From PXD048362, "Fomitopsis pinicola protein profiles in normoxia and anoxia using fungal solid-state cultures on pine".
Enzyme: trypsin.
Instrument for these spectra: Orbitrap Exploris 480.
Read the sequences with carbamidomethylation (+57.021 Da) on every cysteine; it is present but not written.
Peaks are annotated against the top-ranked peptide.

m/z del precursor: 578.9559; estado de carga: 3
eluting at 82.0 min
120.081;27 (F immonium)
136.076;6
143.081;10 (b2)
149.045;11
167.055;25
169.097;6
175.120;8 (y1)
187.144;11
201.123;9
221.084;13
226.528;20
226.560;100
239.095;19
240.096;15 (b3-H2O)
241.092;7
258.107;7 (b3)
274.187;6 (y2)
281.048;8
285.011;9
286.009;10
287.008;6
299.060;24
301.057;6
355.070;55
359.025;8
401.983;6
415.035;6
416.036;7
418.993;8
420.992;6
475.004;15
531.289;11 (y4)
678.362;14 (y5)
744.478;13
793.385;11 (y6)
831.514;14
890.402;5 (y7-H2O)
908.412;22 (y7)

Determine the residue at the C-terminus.
R, that is, arginine.

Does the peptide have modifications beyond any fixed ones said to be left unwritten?
None.

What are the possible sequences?
AADIELTIDDFQEVR [99%]

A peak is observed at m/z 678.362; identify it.
The signal at m/z 678.362 corresponds to y5, namely the last 5 residues (FQEVR), charge 1+.